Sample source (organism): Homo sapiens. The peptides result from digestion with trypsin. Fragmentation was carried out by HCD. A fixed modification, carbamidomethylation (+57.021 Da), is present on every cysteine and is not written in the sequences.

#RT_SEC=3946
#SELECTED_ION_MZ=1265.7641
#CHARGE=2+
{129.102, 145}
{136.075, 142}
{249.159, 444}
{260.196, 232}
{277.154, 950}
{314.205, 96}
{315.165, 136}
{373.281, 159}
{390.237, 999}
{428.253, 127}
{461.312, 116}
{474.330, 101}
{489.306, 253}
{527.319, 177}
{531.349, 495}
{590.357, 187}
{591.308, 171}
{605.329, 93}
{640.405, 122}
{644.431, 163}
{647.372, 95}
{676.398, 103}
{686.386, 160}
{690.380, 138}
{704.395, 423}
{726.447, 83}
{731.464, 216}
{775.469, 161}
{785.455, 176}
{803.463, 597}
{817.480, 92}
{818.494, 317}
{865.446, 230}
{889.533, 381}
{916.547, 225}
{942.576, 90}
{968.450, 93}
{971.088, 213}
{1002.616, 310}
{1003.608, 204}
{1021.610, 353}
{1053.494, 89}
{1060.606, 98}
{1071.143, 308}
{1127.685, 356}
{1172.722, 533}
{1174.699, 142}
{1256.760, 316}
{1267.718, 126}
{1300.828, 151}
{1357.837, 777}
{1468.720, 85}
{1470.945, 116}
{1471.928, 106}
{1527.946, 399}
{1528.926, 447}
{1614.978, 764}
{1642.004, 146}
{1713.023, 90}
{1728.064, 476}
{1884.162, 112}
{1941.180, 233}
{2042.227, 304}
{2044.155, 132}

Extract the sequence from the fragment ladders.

The neutral mass of the precursor (m/z 1265.7641, 2+) is 2529.514 Da.

y series read C-terminus first; origin at water plus a proton (19.018):
y2 260.196: +241.178 = maybe K + L/I; order not shown
y3 373.281: +113.085 = L/I
y4 474.330: +101.049 = T
y5 531.349: +57.019 = G
y6 644.431: +113.082 = L/I
y7 731.464: +87.033 = S
y8 818.494: +87.030 = S
y9 889.533: +71.039 = A
y10 1002.616: +113.083 = L/I
y12 1172.722: +170.106 = maybe A + V, or G + L/I; order not shown
y13 1300.828: +128.106 = K
y14 1357.837: +57.009 = G
y16 1527.946: +170.109 = maybe A + V, or G + L/I; order not shown
y17 1614.978: +87.032 = S
y18 1728.064: +113.086 = L/I
y? 1884.162: +156.098 = maybe R, or G + V; order not shown
y? 1941.180: +57.018 = G
y? 2042.227: +101.047 = T
Step from the last y ion to MH+: 488.29 = an unresolved gap

The b-ion series, read from the N-terminus, with a start of 1.007 (one proton):
b2 277.154: +276.147 = maybe L/I + Y; order not shown
b3 390.237: +113.083 = L/I
b4 489.306: +99.069 = V
b5 590.357: +101.051 = T
b6 647.372: +57.015 = G
b7 704.395: +57.023 = G
b8 803.463: +99.068 = V
b9 916.547: +113.084 = L/I
b11 1060.606: +144.059 = maybe G + S; order not shown
b? 1642.004: +581.398 = an unresolved gap
b? 1713.023: +71.019 = A

b 1060.606 plus y 1527.946 differs from the neutral mass plus two protons by 57.02 = G
b 1060.606 plus y 1357.837 differs from the neutral mass plus two protons by 113.09 = L/I

From these steps alone: [gap 276.147]LVTGGVLSGLGK[gap 170.106]LASSLGTL[gap 241.178]. L is written for L/I.

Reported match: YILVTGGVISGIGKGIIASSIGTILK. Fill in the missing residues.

276.147 Da is YI, whose residues add up to 276.147.
170.106 Da is GI, whose residues add up to 170.106.
241.178 Da is LK, whose residues add up to 241.179.
The whole peptide comes to 2529.515 Da, against 2529.514 measured.

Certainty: secure, 99%
Peak identities:
y1-H2O 129.102
Imm-Y 136.075
a2 249.159
y2 260.196
b2 277.154
internal LVT 314.205
internal VTGG 315.165
y3 373.281
b3 390.237
a4 461.312
y4 474.330
b4 489.306
y5 531.349
b5 590.357
y6 644.431
b6 647.372
a7 676.398
b7-H2O 686.386
b7 704.395
y7 731.464
a8 775.469
b8-H2O 785.455
b8 803.463
y8 818.494
y9 889.533
b9 916.547
y20++ 942.576
y21++ 971.088
y10 1002.616
y22++ 1021.610
b11 1060.606
y23++ 1071.143
y24++ 1127.685
y12 1172.722
precursor-H2O++ 1256.760
y13 1300.828
y14 1357.837
y16 1527.946
y17 1614.978
b17 1642.004
b18 1713.023
y18 1728.064
y20 1884.162
y21 1941.180
y22 2042.227